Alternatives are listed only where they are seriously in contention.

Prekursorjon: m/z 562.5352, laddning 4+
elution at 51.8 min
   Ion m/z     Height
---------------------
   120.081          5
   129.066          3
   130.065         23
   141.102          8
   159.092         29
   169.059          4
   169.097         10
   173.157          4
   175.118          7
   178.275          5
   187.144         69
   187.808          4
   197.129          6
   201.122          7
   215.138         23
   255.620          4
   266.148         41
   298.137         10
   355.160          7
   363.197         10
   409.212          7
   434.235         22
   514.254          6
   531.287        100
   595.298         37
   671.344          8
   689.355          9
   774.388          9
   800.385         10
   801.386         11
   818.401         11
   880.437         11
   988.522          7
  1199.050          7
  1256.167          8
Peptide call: TLTQFHFLSWPAEGTPASTR [0.90]
Molecular formula: C103H151N27O30; Monoisotopic mass: 2246.1120 Da; Precursor mass error: -0.1 ppm; Intensity explained: 73%; Cleavages seen: 8 of 19; Species: Homo sapiens; Observed mass: 2246.112 Da
Ions assigned:
175.118 → y1
363.197 → y3
434.235 → y4
531.287 → y5
266.148 → y5^2
689.355 → y7
818.401 → y8
215.138 → b2
988.522 → b8
671.344 → y7-H2O
800.385 → y8-H2O
197.129 → b2-H2O
187.144 → a2
141.102 → internal PA-CO
169.097 → internal PA
201.122 → internal LS
298.137 → internal PAE
355.160 → internal PAEG
120.081 → immonium F
159.092 → immonium W

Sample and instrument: The sample was taken from Homo sapiens. The digest was prepared with trypsin. Fragmentation technique: HCD.